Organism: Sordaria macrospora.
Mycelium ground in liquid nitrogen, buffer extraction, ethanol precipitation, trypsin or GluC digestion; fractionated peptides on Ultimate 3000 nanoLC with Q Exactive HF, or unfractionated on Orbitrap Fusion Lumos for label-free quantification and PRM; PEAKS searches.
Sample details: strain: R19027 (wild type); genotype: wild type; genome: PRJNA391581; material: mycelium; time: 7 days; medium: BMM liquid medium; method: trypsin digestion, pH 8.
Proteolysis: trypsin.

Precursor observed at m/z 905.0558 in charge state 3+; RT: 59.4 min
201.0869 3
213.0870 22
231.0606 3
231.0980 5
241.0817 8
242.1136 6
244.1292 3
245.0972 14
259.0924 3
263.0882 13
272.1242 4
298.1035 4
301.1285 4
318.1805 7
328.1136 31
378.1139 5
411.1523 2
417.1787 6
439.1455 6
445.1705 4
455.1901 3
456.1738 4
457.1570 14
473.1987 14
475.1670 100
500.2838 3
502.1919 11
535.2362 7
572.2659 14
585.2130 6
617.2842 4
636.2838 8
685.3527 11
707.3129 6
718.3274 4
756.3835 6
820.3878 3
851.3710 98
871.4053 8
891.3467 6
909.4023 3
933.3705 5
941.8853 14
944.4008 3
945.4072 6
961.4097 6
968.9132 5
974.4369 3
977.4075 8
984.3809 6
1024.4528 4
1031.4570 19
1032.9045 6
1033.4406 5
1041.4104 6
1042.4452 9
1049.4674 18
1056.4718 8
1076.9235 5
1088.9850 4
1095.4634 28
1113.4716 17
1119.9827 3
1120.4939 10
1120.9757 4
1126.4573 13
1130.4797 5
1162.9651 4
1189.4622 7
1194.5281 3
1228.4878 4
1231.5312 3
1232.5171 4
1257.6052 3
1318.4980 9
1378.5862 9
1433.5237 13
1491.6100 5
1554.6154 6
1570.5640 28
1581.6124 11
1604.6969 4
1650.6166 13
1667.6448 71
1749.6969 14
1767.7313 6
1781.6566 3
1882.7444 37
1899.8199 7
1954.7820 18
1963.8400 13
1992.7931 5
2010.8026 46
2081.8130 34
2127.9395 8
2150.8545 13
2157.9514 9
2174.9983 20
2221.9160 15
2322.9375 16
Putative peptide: NDKDVLADM(+15.99)M(+15.99)LNETHGFFQPDDE
Match confidence: 0.90
PTMs: oxidation on M9 and oxidation on M10; Elemental formula: C114H169N29O44S2; Calculated mass: 2712.1320 Da; Error: +5.0 ppm; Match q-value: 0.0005
Fragment matches:
* 263.0882 = y2
* 328.1136 = internal-PDD
* 378.1139 = y3
* 455.1901 = b4-H2O
* 456.1738 = b4-NH3
* 457.1570 = y4-H2O
* 473.1987 = b4
* 475.1670 = y4
* 572.2659 = b5
* 585.2130 = y5-H2O
* 685.3527 = b6
* 756.3835 = b7
* 871.4053 = b8
* 1119.9827 = b19²⁺
* 1120.9757 = y19²⁺
* 1604.6969 = b14-H2O
* 1963.8400 = b17
* 2010.8026 = y17-H2O
* 2221.9160 = b19-NH3